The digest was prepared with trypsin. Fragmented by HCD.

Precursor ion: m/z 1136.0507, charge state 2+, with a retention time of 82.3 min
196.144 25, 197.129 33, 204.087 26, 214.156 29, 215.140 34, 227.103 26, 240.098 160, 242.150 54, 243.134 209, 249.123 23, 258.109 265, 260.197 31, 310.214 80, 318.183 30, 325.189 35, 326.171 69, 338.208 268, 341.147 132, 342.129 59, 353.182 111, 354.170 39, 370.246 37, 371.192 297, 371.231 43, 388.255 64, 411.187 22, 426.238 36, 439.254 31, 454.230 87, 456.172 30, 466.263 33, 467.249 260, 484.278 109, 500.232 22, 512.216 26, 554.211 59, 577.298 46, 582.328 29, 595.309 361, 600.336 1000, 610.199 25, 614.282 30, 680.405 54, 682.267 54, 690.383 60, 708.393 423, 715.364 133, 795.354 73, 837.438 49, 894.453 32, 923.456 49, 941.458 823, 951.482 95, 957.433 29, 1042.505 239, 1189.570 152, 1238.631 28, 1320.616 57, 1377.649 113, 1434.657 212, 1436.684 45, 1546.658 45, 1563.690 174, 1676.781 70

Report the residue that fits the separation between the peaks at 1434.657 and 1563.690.
The gap equals 129.033 and corresponds to glutamate (E), which has a residue mass of 129.043.

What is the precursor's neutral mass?
2270.087 Da; that is (m/z − 1.00728) times 2.

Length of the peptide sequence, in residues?
20 amino acid residues.

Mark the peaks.
- y2, 260.197
- y3, 388.255
- y5, 600.336
- y6, 715.364
- y8, 941.458
- y9, 1042.505
- y10, 1189.570
- y11, 1320.616
- y12, 1377.649
- y13, 1434.657
- y14, 1563.690
- y15, 1676.781
- b3, 338.208
- b4, 467.249
- b5, 595.309
- b6, 708.393
- b7, 837.438
- b8, 894.453
- b9, 951.482
- y3-18, 370.246
- y3-17, 371.231
- y5-18, 582.328
- y8-18, 923.456
- b5-18, 577.298
- b6-18, 690.383
- a2, 197.129
- a3, 310.214
- a4, 439.254
- int(QI-28), 214.156
- int(IE-28), 215.140
- int(PE), 227.103
- int(EQ-18), 240.098
- int(QI), 242.150
- int(IE), 243.134
- int(FT), 249.123
- int(EQ), 258.109
- int(PDQ), 341.147
- int(PED), 342.129
- int(IEQ-18), 353.182
- int(IEQ), 371.192
- int(PDQL), 454.230
- int(DPDQ), 456.172
- int(IIEQ), 484.278
- int(EQIE), 500.232
- int(PEDPD), 554.211
- int(PEDPDQ), 682.267

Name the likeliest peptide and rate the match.
[-17.0265]-QIIEQIEGGMFTPEDPDQLK (prob. 99%)

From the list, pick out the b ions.
b3, b4, b5, b6, b7, b8 and b9.

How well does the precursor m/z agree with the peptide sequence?
The computed m/z is 1136.0461; the error is therefore +4.0 ppm.